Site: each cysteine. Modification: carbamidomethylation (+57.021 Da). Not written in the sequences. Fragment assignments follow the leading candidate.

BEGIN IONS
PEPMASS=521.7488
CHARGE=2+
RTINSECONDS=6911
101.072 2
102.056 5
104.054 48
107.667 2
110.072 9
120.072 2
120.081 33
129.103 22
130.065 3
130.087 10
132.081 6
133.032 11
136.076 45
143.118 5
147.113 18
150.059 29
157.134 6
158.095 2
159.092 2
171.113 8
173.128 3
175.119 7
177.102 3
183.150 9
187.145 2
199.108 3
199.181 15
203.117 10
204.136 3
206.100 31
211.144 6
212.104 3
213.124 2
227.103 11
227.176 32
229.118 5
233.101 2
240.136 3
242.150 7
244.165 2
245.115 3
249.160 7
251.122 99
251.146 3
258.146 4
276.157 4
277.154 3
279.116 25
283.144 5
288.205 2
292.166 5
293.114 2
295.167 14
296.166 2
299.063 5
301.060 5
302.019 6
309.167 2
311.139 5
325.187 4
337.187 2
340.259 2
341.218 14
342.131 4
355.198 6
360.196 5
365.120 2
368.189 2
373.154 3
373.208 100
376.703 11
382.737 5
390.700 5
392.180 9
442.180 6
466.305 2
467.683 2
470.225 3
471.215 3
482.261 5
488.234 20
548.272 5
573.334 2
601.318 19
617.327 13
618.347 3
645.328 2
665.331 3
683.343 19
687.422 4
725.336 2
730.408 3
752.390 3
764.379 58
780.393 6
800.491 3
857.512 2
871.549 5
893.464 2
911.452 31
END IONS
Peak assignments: imm. E (102.056), imm. M (104.054), imm. F (120.081), y1-H2O (129.103), y1-NH3 (130.087), imm. Y (136.076), y1 (147.113), int PE-CO (199.108), int PE (227.103), int ID (229.118), int YI-CO (249.160), a2 (251.122), y2-H2O (258.146), y2 (276.157), int YI (277.154), b2 (279.116), int FY-CO (283.144), int FY (311.139), int DPE (342.131), y3-H2O (355.198), y3 (373.208), int YID (392.180), b3 (442.180), y4-H2O (470.225), y4-NH3 (471.215), y4 (488.234), y5 (601.318), y6 (764.379), y7 (911.452)
Likeliest peptide: MFYIDPEK
Est. probability: 99%
Molecular formula: C49H71N9O14S; Theoretical neutral mass: 1041.4841 Da; From protein: Cadherin-13 (CDH13, P55290); Measured neutral mass: 1041.483 Da; Order not shown by the fragments: none

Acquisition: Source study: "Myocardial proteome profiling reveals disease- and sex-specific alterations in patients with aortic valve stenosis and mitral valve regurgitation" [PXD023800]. Sample: Homo sapiens. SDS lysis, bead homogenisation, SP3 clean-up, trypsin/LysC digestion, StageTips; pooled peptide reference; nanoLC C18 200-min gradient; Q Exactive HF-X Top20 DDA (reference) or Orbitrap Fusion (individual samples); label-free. Conditions of this sample: run type: pooled QC; method: Q Exactive HF-X, label-free data-dependent acquisition, unfractionated. The protein sample was treated with trypsin for digestion. Dissociation method: HCD.